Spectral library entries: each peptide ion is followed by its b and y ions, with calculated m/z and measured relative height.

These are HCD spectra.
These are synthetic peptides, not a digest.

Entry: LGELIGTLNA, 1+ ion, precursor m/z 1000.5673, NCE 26
911.520: 12 [b9]
887.483: 2 [y9]
830.462: 2 [y8]
797.477: 30 [b8]
701.419: 9 [y7]
684.393: 56 [b7]
588.335: 34 [y6]
583.345: 10 [b6]
526.324: 50 [b5]
475.251: 21 [y5]
418.230: 4 [y4]
413.239: 100 [b4]
317.182: 9 [y3]
300.155: 60 [b3]
204.098: 15 [y2]
171.113: 4 [b2]

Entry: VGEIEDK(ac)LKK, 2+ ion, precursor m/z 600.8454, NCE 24
1101.615: 22 [y9]
1054.578: 9 [b9]
1044.594: 10 [y8]
926.483: 12 [b8]
915.551: 35 [y7]
813.399: 7 [b7]
802.467: 51 [y6]
673.424: 22 [y5]
643.293: 7 [b6]
558.397: 14 [y4]
551.311: 100 [y9++]
528.266: 4 [b5]
522.800: 41 [y8++]
458.279: 20 [y7++]
399.224: 12 [b4]
388.292: 3 [y3]
286.140: 43 [b3]
275.208: 11 [y2]
157.097: 15 [b2]
147.113: 17 [y1]

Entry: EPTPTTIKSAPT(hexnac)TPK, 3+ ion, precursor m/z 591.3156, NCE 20
1123.599: 2 [b11]
904.462: 6 [y7]
817.430: 3 [y6]
773.422: 35 [y13++]
746.393: 90 [y5]
740.383: 2 [b7]
722.898: 100 [y12++]
674.372: 10 [y11++]
649.340: 31 [y4]
623.848: 14 [y10++]
573.324: 12 [y9++]
562.303: 11 [b11++]
516.782: 11 [y8++]
373.700: 25 [y5++]
328.150: 2 [b3]
325.174: 12 [y4++]
244.166: 3 [y2]
227.103: 3 [b2]

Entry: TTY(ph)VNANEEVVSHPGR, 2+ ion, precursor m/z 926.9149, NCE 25
1524.637: 18 [b13]
1407.698: 15 [y13]
1308.629: 47 [y12]
1300.546: 11 [b11]
1201.477: 16 [b10]
1194.586: 22 [y11]
1123.549: 34 [y10]
1102.409: 9 [b9]
1009.506: 19 [y9]
973.366: 11 [b8]
880.464: 23 [y8]
876.391: 7 [y15++]
844.324: 7 [b7]
825.867: 33 [y14++]
751.421: 23 [y7]
730.281: 19 [b6]
704.352: 13 [y13++]
659.244: 15 [b5]
654.818: 6 [y12++]
652.353: 51 [y6]
553.284: 66 [y5]
545.201: 32 [b4]
466.252: 23 [y4]
446.132: 25 [b3]
329.193: 100 [y3]
232.140: 4 [y2]
203.103: 3 [b2]

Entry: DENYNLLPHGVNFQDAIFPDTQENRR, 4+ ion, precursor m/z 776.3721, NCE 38
1346.681: 10 [y11]
1162.560: 7 [y9]
1121.043: 33 [y19++]
1072.517: 11 [y18++]
1015.492: 19 [y8]
1003.988: 48 [y17++]
996.485: 6 [y25+++]
975.477: 14 [y16++]
925.943: 19 [y15++]
918.439: 8 [y7]
868.921: 10 [y14++]
803.412: 47 [y6]
795.387: 14 [y13++]
785.393: 7 [y20+++]
747.698: 5 [y19+++]
731.358: 21 [y12++]
715.347: 16 [y18+++]
673.844: 85 [y11++]
638.326: 14 [y10++]
581.784: 31 [y9++]
574.306: 4 [y4]
522.183: 10 [b4]
508.249: 42 [y8++]
459.723: 4 [y7++]
445.263: 16 [y3]
402.210: 100 [y6++]
359.120: 40 [b3]
331.220: 7 [y2]
245.077: 98 [b2]
223.135: 5 [y3++]
175.119: 65 [y1]

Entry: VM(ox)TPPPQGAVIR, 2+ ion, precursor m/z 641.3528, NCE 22
1035.595: 37 [y10]
934.547: 60 [y9]
837.494: 13 [y8]
740.441: 4 [y7]
591.819: 4 [y11++]
518.301: 29 [y10++]
515.330: 2 [y5]
467.777: 100 [y9++]
445.212: 1 [b4]
419.251: 5 [y8++]
348.159: 51 [b3]
288.203: 1 [y2]
247.111: 45 [b2]
175.119: 2 [y1]

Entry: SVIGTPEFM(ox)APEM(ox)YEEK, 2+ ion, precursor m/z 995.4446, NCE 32
1690.698: 3 [y14]
1633.676: 1 [y13]
1532.628: 32 [y12]
1435.576: 5 [y11]
1306.533: 20 [y10]
1159.465: 18 [y9]
1012.429: 43 [y8]
941.392: 100 [y7]
844.339: 4 [y6]
817.342: 3 [y13++]
766.818: 49 [y12++]
715.297: 18 [y5]
684.356: 1 [b7]
653.770: 6 [y10++]
580.236: 2 [y9++]
568.261: 21 [y4]
458.261: 11 [b5]
405.198: 11 [y3]
357.213: 22 [b4]
300.192: 23 [b3]
276.155: 21 [y2]
187.108: 84 [b2]
147.113: 12 [y1]

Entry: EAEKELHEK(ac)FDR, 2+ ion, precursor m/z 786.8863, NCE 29
1398.654: 9 [b11]
1243.643: 8 [y9]
1115.548: 73 [y8]
986.505: 86 [y7]
873.421: 100 [y6]
837.410: 19 [b7]
736.362: 50 [y5]
722.365: 34 [y11++]
700.351: 22 [b6]
686.846: 26 [y10++]
622.325: 80 [y9++]
607.320: 41 [y4]
587.267: 36 [b5]
458.225: 8 [b4]
437.214: 25 [y3]
330.130: 8 [b3]
290.146: 6 [y2]
201.087: 8 [b2]
175.119: 45 [y1]

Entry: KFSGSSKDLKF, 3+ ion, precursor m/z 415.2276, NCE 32
968.505: 20 [y9]
950.494: 10 [b9]
881.473: 17 [y8]
837.410: 7 [b8]
824.451: 7 [y7]
737.419: 7 [y6]
722.383: 7 [b7]
650.387: 7 [y5]
594.288: 13 [b6]
558.290: 10 [y10++]
522.292: 20 [y4]
507.256: 7 [b5]
484.756: 20 [y9++]
475.751: 10 [b9++]
441.240: 7 [y8++]
420.224: 3 [b4]
419.209: 10 [b8++]
412.729: 7 [y7++]
407.265: 17 [y3]
294.181: 37 [y2]
276.171: 7 [b2]
166.086: 100 [y1]

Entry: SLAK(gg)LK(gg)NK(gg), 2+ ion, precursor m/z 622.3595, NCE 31
1043.596: 68 [y6]
869.520: 26 [b6]
730.421: 94 [y4]
627.382: 29 [b5]
617.337: 74 [y3]
522.301: 60 [y6++]
514.298: 37 [b4]
486.783: 52 [y5++]
375.199: 85 [y2]
272.160: 39 [b3]
261.156: 72 [y1]
201.123: 100 [b2]

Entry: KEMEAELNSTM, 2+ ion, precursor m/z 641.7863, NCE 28
1133.514: 25 [b10]
1032.467: 53 [b9]
945.435: 58 [b8]
831.392: 83 [b7]
765.345: 4 [y7]
718.308: 77 [b6]
589.265: 31 [b5]
565.265: 8 [y5]
518.228: 18 [b4]
516.737: 22 [b9++]
473.221: 10 [b8++]
452.181: 8 [y4]
389.185: 14 [b3]
338.138: 13 [y3]
258.145: 10 [b2]
251.106: 93 [y2]
150.058: 100 [y1]

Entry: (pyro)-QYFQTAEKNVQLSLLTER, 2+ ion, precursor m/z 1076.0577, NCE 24
1601.886: 15 [y14]
1500.838: 26 [y13]
1433.706: 13 [b12]
1429.801: 40 [y12]
1320.622: 11 [b11]
1300.758: 49 [y11]
1192.563: 33 [b10]
1172.663: 100 [y10]
1093.495: 26 [b9]
1058.620: 52 [y9]
959.552: 78 [y8]
939.010: 21 [y16++]
865.476: 27 [y15++]
851.357: 22 [b7]
831.493: 36 [y7]
801.446: 47 [y14++]
750.923: 22 [y13++]
722.314: 22 [b6]
718.409: 56 [y6]
715.404: 16 [y12++]
651.277: 52 [b5]
650.883: 24 [y11++]
631.377: 21 [y5]
550.230: 27 [b4]
518.293: 31 [y4]
422.171: 18 [b3]
405.209: 50 [y3]
304.162: 11 [y2]
175.119: 43 [y1]

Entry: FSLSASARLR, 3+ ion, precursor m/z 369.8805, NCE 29
760.442: 9 [y7]
602.373: 4 [y5]
480.783: 100 [y9++]
437.267: 63 [y8++]
380.725: 41 [y7++]
337.209: 8 [y6++]
301.690: 4 [y5++]
288.203: 2 [y2]
235.108: 8 [b2]
175.119: 12 [y1]